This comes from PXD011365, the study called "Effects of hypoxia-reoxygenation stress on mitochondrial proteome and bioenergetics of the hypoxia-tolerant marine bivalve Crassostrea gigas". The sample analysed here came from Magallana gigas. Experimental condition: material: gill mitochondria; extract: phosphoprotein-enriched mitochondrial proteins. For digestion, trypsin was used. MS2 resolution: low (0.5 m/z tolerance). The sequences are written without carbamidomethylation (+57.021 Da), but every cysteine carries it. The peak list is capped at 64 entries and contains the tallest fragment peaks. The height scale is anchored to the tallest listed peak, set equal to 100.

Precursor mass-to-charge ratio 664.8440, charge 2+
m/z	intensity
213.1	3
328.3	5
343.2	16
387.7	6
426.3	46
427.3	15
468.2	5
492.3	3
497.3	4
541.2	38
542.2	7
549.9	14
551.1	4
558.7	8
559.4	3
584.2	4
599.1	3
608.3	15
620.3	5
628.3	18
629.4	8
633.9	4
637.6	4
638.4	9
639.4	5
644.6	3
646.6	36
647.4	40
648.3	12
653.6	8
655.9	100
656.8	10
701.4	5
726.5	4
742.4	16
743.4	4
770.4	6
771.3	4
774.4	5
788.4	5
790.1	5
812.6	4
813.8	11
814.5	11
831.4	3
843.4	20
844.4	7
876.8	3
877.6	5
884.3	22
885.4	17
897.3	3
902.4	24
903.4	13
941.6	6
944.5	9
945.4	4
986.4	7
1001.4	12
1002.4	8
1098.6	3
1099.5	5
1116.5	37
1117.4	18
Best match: IVN[Deamidated]GTTNSPTPAR, 98%
Mods: deamidation on N3; Molecular formula: C55H93N17O21; Theoretical neutral mass: 1327.6732 Da; Precursor error: +0.2 ppm; Intensity explained: 53%; Bond coverage: 9 of 12; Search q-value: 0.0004; Residues the ladder does not order: P9-T10, P11-R13
Annotated peaks:
213.1	3	b2
328.3	5	b3
343.2	16	y3
387.7	6	n/a
426.3	46	n/a
427.3	15	n/a
468.2	5	b5-H2O
492.3	3	n/a
497.3	4	n/a
541.2	38	y5
542.2	7	y5 isotope
549.9	14	y11-H2O++
551.1	4	n/a
558.7	8	y11++
559.4	3	n/a
584.2	4	n/a
599.1	3	n/a
608.3	15	y12++
620.3	5	n/a
628.3	18	y6
629.4	8	y6 isotope
633.9	4	n/a
637.6	4	n/a
638.4	9	n/a
639.4	5	n/a
644.6	3	n/a
646.6	36	n/a
647.4	40	n/a
648.3	12	n/a
653.6	8	n/a
655.9	100	precursor-H2O++
656.8	10	n/a
701.4	5	b7
726.5	4	n/a
742.4	16	y7
743.4	4	y7 isotope
770.4	6	b8-H2O
771.3	4	n/a
774.4	5	n/a
788.4	5	b8
790.1	5	n/a
812.6	4	n/a
813.8	11	n/a
814.5	11	n/a
831.4	3	n/a
843.4	20	y8
844.4	7	y8 isotope
876.8	3	n/a
877.6	5	n/a
884.3	22	n/a
885.4	17	n/a
897.3	3	n/a
902.4	24	n/a
903.4	13	n/a
941.6	6	n/a
944.5	9	y9
945.4	4	y9 isotope
986.4	7	b10
1001.4	12	y10
1002.4	8	y10 isotope
1098.6	3	y11-H2O
1099.5	5	y11-NH3
1116.5	37	y11
1117.4	18	y11 isotope